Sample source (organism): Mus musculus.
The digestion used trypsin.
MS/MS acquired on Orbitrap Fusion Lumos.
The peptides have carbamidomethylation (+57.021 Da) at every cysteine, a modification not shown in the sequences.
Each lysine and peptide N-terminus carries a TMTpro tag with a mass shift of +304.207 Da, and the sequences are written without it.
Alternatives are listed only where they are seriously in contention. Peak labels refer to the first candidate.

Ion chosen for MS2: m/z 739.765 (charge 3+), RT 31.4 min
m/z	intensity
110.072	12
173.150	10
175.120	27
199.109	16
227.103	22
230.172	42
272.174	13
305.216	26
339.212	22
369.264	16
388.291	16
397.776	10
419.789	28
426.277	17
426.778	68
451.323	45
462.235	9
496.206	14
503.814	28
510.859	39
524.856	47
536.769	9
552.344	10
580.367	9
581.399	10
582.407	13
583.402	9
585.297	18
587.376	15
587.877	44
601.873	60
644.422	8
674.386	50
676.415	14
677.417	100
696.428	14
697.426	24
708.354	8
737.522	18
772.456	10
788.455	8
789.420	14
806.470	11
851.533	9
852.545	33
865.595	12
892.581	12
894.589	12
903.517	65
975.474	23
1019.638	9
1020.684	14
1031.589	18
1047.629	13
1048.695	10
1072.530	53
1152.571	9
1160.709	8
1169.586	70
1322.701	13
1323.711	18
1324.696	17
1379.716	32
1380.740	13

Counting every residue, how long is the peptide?
15 residues.

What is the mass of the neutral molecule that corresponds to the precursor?
Computed: 2216.273 Da. Method: (m/z − 1.00728) × 3.

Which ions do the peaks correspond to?
175.120	y1
305.216	whole tag
369.264	b1 2+
419.789	b2 2+
462.235	y4
496.206	internal PPGED
524.856	b4 2+
536.769	y10 2+
585.297	y11 2+
674.386	y6
737.522	b1
772.456	b9 2+
789.420	y7
975.474	y9
1048.695	b4
1072.530	y10
1152.571	y11-NH3
1169.586	y11
1379.716	y13

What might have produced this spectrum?
KTPLPPGEDVIASER
Confidence in the match: near certain, 99%

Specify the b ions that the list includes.
b1, b2, b4 and b9.

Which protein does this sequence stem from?
Trafficking protein particle complex subunit 11 (Trappc11, B2RXC1), residues 143 to 157.

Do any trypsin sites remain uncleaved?
Total missed: 1 (after K1).